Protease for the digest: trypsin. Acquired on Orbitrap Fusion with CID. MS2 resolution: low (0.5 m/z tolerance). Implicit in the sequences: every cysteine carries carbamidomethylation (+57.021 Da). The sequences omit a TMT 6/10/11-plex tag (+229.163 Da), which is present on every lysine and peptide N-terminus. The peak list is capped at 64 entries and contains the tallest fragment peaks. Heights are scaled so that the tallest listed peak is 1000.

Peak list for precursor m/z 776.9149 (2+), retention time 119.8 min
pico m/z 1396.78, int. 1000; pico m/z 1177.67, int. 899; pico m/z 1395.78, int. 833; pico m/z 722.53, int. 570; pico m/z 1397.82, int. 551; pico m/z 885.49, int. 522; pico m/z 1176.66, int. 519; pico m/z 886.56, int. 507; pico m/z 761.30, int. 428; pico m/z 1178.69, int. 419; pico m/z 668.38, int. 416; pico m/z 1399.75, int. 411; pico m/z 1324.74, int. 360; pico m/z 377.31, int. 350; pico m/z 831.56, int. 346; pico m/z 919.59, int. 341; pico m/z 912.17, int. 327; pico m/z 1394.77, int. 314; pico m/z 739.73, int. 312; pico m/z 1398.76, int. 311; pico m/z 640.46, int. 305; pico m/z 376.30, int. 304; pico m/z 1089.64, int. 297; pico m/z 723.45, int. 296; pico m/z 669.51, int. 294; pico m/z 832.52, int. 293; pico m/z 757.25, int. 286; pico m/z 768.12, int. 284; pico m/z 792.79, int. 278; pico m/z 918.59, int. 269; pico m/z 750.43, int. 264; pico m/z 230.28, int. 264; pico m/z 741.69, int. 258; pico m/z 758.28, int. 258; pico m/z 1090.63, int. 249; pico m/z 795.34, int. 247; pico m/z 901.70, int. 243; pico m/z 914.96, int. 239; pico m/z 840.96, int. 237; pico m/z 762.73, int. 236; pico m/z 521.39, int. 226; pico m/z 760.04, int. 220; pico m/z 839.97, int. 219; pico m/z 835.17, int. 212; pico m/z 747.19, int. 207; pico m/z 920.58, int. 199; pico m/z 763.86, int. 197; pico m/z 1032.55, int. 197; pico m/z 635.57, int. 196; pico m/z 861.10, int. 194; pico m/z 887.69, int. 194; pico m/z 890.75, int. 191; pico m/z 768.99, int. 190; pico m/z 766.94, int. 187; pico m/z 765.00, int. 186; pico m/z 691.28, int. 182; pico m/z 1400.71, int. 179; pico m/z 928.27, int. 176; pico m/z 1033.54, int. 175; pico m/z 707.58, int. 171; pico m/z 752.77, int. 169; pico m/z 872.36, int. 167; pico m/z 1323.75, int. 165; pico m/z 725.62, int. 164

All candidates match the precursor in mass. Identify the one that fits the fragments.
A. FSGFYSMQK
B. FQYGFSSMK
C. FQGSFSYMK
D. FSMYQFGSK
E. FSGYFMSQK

Selected: A, FSGFYSMQK.

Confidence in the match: firm
Ion assignments: 1177.67 b_8, 722.53 y_4, 885.49 y_5, 1176.66 y_8, 1178.69 b_8 isotope, 668.38 b_4, 377.31 b_1, 831.56 b_5, 376.30 y_1, 1089.64 y_7, 723.45 y_4 isotope, 768.12 prec-H2O++, 918.59 b_6, 1090.63 y_7 isotope, 521.39 b_3, 1032.55 y_6, 635.57 y_3